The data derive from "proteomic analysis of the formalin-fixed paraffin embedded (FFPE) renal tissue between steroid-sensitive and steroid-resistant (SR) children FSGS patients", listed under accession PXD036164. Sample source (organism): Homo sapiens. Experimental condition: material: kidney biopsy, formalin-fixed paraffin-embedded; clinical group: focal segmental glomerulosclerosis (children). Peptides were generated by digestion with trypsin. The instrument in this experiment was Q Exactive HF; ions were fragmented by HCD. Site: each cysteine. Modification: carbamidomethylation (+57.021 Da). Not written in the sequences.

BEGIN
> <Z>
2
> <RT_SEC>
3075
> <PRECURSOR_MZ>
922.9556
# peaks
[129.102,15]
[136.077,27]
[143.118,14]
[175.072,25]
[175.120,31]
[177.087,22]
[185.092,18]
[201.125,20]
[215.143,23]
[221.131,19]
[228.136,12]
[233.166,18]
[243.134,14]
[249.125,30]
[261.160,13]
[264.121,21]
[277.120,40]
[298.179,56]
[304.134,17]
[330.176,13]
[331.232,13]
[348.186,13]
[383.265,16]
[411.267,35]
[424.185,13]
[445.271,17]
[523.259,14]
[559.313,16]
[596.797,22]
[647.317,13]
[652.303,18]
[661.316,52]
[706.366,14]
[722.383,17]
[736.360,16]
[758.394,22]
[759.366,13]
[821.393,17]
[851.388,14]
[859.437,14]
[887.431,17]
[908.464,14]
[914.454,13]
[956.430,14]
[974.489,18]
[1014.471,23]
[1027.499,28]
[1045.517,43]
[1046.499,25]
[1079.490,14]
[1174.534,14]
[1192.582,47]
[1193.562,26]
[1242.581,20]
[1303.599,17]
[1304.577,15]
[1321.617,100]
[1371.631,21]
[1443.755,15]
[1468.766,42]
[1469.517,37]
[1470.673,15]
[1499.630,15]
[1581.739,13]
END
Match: ELTEEK(+28.03)ESAFEFLSSA
Posterior probability: 85%
Mods: dimethylation on K6
Calculated mass: 1843.8727 Da
Measured neutral mass: 1843.897 Da
Order taken from the database: E1-L2, T3-K6, S8-A9, F12-L13, S15-A16
Annotation: 177.09: y2, 215.14: a2, 243.13: b2, 264.12: y3, 424.19: FEF internal, 523.26: b9(2+), 596.80: b10(2+), 652.30: b11-H2O(2+), 661.32: b11(2+), 758.39: b6, 887.43: b7, 1027.50: b9-H2O, 1045.52: b9, 1192.58: b10, 1303.60: b11-H2O, 1304.58: b11-NH3, 1321.62: b11, 1581.74: b13